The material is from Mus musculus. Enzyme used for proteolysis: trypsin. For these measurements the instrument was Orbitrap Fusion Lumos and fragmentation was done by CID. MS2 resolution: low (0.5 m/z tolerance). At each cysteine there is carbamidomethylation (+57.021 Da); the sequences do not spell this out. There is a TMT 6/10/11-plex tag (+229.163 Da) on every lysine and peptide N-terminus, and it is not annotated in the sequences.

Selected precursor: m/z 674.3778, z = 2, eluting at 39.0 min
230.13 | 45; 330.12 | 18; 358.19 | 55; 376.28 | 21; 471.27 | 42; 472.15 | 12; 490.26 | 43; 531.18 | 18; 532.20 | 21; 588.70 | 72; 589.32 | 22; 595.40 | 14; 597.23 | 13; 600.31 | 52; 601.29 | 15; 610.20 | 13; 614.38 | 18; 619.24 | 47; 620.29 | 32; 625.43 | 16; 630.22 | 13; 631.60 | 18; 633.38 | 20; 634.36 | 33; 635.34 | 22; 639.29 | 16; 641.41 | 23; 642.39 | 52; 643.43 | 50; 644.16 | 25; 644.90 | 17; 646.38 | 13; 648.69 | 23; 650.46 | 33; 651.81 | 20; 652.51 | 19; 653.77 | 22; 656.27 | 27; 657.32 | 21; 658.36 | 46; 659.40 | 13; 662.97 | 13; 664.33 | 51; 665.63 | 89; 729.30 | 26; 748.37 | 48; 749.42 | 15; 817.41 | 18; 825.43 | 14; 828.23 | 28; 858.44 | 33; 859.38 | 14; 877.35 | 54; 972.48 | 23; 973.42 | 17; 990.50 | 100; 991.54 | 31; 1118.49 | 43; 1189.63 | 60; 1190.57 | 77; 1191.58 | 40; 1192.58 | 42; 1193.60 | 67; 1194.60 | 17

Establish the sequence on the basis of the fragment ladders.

The neutral mass is 1346.741 Da for the 2+ precursor at m/z 674.3778.

y-ion ladder, read starting at the C-terminus, from H2O plus a proton (19.018):
y1 376.28: +357.26 = K(+229.16)
y2 490.26: +113.98 = N
y3 619.24: +128.98 = E
y4 748.37: +129.13 = E
y5 877.35: +128.98 = E
y6 990.50: +113.15 = L/I
Remainder from the last y ion to MH+: 357.25 = Q with the terminal +229.16

b series | from N-terminus | start H+ (1.007):
b1 358.19: +357.18 = Q with the terminal +229.16
b2 471.27: +113.08 = L/I
b3 600.31: +129.04 = E
b4 729.30: +128.99 = E
b5 858.44: +129.14 = E
b6 972.48: +114.04 = N
Interval from the last b ion to the full peptide (MH+ less H2O): 357.26 = K(+229.16)

The matched peptide reads QLEEENK and has a calculated mass of 1346.745 Da. Caveat: nothing in these steps tells L from I.

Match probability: 99%
Interpreted peaks:
330.12: a1
358.19: b1
376.28: y1
471.27: b2
472.15: b2 isotope
490.26: y2
600.31: b3
619.24: y3
665.63: prec-H2O++
729.30: b4
748.37: y4
749.42: y4 isotope
858.44: b5
877.35: y5
972.48: b6
990.50: y6
991.54: y6 isotope